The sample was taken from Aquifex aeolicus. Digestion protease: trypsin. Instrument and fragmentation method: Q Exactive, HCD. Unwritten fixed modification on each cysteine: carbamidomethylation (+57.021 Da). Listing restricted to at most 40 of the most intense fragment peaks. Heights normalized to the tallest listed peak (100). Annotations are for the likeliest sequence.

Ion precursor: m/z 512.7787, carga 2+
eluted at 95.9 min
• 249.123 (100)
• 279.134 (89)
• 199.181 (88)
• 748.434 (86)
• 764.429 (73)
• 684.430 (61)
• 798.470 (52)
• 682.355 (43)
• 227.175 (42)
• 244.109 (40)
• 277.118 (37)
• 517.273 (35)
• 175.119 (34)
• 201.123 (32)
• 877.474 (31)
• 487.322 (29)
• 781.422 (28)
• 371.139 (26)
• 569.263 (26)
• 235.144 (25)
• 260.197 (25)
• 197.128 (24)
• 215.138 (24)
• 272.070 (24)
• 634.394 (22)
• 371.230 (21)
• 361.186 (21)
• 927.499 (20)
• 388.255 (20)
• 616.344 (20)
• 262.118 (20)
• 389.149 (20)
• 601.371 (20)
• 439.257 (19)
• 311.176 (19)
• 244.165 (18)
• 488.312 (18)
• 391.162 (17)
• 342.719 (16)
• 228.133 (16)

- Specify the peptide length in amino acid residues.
  8 residues.

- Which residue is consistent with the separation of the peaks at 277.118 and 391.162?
  The step is 114.044; asparagine (N) has residue mass 114.043 and matches it.

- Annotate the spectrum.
  y4^2 = 244.165; a2 = 249.123; y2 = 260.197; b2 = 277.118; int NFV = 361.186; y3-NH3 = 371.230; y3 = 388.255; b3 = 391.162; y4 = 487.322; y5 = 634.394; y6 = 748.434; y7 = 877.474

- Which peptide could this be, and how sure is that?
  #1 FENFVQLK (0.99)

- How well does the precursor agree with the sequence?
  The calculated m/z comes out at 512.7767, for an error of +3.8 ppm.